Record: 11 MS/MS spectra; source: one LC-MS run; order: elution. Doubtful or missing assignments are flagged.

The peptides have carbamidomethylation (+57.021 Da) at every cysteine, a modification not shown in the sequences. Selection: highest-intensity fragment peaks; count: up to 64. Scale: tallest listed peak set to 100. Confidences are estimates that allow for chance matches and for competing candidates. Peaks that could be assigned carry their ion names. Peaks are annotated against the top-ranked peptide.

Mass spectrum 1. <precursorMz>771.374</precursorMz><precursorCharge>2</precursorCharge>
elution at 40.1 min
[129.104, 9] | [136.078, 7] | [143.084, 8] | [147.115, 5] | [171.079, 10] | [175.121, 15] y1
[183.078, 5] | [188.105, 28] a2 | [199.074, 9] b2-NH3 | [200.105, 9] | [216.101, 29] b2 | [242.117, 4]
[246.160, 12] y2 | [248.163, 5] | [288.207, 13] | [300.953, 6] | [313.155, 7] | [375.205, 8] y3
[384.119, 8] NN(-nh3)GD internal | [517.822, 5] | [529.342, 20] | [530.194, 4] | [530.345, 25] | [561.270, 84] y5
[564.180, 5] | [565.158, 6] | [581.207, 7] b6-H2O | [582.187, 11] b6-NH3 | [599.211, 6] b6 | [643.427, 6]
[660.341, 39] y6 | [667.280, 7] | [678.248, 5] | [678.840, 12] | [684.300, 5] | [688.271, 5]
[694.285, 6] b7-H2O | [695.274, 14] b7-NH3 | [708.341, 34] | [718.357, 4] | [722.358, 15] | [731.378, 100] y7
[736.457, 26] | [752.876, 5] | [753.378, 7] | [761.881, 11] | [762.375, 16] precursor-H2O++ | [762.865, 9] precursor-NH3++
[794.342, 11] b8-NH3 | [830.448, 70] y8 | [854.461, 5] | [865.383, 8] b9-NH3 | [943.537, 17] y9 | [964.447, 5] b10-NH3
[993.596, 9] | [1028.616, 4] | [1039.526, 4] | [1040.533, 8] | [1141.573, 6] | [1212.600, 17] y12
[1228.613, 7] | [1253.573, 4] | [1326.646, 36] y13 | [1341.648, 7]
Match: NTNN(-nh3)GDIVAVGEEAR
Estimated confidence: 65%
Other possibilities: NTN(-nh3)NGDIVAVGEEAR - 10%
The fragments leave the site open.

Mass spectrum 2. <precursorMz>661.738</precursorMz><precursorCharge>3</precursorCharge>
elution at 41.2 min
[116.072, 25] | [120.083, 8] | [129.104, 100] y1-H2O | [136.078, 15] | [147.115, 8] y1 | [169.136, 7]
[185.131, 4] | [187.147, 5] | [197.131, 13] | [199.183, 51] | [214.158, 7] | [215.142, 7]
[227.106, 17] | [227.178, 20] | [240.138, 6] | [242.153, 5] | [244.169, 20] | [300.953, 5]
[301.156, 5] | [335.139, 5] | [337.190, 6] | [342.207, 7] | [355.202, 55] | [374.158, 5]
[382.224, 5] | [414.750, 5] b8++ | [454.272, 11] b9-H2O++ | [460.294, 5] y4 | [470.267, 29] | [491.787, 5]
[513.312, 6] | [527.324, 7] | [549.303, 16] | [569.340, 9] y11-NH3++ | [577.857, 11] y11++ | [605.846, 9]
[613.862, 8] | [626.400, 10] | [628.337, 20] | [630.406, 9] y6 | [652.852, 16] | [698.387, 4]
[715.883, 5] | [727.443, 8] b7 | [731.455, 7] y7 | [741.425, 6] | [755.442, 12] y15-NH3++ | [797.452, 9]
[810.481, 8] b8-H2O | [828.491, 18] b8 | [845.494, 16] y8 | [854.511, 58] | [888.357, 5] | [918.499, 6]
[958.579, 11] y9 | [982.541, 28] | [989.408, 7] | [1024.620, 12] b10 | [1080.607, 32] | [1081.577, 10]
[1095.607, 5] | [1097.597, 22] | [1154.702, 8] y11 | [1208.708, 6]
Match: KVVETGITPVINTGIANKK selected as M+1
Estimated confidence: 99%

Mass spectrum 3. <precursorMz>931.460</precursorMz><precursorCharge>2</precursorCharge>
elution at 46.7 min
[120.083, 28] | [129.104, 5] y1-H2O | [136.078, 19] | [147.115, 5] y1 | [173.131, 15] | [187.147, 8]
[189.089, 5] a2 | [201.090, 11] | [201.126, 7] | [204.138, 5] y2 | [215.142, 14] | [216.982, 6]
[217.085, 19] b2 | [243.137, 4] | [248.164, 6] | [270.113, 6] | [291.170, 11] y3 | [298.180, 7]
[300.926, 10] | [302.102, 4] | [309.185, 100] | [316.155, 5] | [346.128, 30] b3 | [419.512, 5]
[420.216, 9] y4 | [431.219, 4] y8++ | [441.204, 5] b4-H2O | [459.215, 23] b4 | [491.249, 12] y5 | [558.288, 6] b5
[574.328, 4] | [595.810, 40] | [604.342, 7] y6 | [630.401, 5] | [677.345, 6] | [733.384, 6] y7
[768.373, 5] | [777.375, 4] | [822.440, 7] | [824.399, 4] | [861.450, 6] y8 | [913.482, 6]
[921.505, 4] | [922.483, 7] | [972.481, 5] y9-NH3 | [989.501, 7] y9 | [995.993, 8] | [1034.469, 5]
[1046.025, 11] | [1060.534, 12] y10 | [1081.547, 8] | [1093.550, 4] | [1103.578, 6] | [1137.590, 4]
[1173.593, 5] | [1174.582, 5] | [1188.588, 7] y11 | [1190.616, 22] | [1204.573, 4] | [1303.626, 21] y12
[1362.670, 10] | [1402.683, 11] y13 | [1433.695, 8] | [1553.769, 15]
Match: SEELVDQAQQEIAESGK selected as M+1
Estimated confidence: 99%

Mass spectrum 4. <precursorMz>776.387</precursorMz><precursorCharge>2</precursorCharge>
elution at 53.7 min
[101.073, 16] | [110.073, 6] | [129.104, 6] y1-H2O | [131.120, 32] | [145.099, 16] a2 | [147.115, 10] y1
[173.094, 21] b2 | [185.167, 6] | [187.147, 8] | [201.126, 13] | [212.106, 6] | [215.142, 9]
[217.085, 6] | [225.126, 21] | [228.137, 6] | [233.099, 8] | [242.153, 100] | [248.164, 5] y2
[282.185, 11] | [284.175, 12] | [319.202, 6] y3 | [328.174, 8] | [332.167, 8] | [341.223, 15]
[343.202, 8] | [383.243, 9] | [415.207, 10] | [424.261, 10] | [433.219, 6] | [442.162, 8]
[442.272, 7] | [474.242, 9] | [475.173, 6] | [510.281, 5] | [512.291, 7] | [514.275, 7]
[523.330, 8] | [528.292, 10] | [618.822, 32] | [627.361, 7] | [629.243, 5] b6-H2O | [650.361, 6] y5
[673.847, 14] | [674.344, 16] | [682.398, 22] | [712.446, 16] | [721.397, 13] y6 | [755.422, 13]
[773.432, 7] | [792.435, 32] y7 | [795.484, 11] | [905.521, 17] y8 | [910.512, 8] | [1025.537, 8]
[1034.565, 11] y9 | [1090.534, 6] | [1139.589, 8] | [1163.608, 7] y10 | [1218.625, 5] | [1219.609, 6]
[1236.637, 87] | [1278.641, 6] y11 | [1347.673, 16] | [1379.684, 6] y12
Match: TATDEEIAAW(diox)LATK
Estimated confidence: 90%

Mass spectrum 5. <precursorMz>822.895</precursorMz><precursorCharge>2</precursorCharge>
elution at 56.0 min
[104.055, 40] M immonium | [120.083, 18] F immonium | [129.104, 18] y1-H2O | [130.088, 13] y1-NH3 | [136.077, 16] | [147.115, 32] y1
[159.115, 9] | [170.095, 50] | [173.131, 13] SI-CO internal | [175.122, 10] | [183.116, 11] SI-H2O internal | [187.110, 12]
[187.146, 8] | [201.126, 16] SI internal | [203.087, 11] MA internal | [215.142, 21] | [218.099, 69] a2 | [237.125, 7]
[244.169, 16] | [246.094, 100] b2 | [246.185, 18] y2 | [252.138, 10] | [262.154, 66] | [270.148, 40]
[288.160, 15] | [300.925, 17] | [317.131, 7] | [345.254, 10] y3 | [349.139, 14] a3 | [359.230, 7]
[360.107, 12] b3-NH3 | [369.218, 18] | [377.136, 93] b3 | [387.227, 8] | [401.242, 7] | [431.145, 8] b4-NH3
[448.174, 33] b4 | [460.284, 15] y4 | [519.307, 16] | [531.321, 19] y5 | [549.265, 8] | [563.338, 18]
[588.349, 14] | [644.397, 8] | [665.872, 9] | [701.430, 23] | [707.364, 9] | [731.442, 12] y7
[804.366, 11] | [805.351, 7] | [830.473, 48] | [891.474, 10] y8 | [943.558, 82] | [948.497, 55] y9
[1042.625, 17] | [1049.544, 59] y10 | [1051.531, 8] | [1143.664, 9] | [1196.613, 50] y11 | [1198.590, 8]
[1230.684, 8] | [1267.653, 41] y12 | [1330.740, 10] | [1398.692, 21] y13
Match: NMMAFTGCSIADVVK selected as M+1
Estimated confidence: 99%

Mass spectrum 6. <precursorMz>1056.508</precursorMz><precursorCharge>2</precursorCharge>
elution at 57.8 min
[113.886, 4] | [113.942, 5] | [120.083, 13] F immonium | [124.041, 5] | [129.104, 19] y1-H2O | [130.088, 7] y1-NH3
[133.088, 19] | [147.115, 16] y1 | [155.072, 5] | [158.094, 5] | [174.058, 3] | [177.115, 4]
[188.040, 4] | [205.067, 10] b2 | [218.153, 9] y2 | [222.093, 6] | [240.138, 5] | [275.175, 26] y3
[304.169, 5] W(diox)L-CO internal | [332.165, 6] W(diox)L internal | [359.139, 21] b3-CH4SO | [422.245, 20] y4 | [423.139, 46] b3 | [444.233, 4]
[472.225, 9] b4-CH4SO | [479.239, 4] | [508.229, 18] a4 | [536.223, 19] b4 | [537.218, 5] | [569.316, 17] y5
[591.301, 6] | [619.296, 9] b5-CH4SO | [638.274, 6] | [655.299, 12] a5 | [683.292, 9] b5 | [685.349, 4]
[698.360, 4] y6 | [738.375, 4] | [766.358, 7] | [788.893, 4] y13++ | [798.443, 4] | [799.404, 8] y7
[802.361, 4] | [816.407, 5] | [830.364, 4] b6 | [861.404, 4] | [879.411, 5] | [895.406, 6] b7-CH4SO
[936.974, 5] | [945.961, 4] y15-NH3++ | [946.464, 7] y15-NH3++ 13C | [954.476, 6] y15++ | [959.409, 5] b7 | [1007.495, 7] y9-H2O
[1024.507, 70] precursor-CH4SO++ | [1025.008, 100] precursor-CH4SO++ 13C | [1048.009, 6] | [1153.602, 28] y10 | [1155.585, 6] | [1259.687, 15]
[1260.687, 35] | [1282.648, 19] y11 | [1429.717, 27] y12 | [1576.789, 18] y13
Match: GM(ox)W(diox)LFFEKPETEFFGAK
Estimated confidence: 90%

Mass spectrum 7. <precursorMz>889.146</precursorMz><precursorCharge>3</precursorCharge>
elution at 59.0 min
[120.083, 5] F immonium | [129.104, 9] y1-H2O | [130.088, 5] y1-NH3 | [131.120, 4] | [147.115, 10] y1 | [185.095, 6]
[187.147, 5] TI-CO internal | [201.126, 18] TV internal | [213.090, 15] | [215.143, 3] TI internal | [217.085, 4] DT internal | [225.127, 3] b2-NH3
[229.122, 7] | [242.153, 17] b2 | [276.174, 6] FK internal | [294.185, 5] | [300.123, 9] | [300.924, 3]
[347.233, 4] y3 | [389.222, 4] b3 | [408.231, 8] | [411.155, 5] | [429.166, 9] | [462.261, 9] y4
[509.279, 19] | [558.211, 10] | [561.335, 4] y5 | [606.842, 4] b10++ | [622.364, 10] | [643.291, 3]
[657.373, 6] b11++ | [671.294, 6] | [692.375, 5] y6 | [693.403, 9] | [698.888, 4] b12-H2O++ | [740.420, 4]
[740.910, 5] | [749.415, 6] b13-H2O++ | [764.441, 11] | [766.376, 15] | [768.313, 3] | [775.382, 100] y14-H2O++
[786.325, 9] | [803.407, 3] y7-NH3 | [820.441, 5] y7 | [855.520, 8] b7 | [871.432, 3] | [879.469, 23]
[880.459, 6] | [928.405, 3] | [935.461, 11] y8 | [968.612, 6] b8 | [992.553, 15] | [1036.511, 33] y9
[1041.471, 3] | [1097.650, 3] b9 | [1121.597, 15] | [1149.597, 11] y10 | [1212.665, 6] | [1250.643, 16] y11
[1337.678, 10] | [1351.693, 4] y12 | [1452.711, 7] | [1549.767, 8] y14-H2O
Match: IQFKPQIIEDTTTITDQMVDTVK selected as M+1
Estimated confidence: 99%

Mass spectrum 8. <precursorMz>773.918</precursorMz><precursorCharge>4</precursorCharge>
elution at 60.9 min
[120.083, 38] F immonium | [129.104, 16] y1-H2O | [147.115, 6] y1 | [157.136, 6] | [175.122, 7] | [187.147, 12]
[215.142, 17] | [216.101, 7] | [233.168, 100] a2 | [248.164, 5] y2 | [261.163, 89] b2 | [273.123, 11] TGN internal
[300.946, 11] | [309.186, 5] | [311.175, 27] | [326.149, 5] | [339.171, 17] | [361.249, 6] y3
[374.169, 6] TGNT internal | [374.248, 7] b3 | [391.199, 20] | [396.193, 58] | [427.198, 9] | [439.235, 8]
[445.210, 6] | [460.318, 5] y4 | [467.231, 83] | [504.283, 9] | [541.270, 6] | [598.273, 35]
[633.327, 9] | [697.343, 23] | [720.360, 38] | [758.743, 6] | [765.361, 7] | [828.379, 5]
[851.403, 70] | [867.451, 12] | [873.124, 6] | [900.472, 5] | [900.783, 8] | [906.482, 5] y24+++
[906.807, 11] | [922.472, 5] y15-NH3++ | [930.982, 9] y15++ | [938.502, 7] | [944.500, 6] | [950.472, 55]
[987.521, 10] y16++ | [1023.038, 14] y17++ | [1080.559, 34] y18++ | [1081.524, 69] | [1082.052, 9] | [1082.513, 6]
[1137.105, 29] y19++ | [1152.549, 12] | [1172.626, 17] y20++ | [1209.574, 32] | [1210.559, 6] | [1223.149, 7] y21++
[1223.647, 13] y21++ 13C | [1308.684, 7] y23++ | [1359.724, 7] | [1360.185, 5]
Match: IFITGNTAIDALQETVKEEYQHEVLTK selected as M+2
Estimated confidence: 95%

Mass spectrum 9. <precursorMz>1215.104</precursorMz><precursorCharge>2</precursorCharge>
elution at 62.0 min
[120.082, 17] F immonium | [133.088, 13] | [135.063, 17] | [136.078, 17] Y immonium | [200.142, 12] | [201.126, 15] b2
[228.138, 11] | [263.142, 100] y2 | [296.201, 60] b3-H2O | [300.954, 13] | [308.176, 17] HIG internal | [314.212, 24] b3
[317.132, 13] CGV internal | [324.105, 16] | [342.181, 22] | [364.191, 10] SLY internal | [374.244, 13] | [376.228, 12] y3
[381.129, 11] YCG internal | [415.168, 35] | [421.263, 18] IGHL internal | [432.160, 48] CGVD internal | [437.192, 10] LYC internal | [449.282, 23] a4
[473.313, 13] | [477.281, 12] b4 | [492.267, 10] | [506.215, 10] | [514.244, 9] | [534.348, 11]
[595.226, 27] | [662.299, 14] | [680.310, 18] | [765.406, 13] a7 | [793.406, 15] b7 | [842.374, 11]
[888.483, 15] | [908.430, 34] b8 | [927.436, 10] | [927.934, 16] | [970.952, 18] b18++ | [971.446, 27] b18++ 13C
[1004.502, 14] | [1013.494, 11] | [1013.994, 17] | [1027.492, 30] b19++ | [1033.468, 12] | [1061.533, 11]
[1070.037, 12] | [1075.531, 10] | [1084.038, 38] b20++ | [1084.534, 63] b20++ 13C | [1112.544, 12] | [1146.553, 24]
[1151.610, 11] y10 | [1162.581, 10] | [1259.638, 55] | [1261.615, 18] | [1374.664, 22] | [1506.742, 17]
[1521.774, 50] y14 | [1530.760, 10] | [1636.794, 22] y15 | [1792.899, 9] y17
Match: ISLYCGVDPTGDSMHIGHLIPF
Estimated confidence: 90%

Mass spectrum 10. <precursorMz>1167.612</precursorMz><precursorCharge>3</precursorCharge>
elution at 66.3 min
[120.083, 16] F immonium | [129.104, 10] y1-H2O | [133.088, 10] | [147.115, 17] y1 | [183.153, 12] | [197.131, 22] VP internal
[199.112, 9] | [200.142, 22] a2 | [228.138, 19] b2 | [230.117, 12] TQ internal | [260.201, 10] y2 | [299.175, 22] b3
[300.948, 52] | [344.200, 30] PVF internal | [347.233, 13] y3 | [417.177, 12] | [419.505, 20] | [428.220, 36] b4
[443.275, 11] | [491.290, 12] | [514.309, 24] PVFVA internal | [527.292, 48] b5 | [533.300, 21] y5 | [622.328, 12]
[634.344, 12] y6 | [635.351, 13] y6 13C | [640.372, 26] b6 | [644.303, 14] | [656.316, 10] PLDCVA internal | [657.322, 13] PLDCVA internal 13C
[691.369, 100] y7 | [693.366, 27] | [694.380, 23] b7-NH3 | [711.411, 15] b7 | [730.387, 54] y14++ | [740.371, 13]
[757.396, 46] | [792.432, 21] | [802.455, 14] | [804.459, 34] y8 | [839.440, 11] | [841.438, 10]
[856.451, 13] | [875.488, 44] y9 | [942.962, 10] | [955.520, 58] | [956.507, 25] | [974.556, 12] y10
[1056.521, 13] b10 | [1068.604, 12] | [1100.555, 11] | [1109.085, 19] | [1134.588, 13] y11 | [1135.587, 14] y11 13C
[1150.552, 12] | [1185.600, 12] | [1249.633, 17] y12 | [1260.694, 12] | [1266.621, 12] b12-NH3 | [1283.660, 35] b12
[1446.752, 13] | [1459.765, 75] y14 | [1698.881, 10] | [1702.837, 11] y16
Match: NIAEVIADETQVPVFVANEPLDCVAIGTGESLK selected as M+2
Estimated confidence: 75%
Other possibilities: NIAEVIADETQVPVFVAN(deam)EPLDCVAIGTGESLK selected as M+1 - 25%
The extra dalton could be deamidation or an isotope peak.

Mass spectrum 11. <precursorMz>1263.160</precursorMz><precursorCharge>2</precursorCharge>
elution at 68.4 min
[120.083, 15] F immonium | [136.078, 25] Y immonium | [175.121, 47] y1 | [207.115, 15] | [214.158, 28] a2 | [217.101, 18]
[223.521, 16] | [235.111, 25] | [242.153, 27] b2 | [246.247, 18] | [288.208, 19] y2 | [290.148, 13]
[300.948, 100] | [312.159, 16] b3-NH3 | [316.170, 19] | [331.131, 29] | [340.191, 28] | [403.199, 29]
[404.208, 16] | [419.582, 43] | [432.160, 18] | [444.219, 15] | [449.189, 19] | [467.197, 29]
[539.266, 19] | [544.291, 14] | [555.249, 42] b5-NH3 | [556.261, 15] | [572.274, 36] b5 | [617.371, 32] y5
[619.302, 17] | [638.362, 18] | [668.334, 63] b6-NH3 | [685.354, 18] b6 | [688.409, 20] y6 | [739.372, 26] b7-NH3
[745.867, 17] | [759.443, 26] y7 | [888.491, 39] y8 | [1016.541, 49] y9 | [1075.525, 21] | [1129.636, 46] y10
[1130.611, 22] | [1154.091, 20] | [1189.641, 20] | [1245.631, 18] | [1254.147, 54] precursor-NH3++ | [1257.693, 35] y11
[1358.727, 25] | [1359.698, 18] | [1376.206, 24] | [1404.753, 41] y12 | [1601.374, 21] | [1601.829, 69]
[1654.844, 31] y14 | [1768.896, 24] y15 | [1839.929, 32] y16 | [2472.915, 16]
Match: QISENIANSYFQLQEAASEILR selected as M+1
Estimated confidence: 99%

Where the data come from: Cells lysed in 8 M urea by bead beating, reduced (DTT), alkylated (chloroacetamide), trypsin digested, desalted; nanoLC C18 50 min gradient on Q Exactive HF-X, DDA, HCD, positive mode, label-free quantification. Sample conditions: material: bacterial cells; medium: meat simulation medium; time: exponential growth phase. Digestion was done with trypsin. Fragmentation was carried out by HCD, with Q Exactive HF-X as the instrument.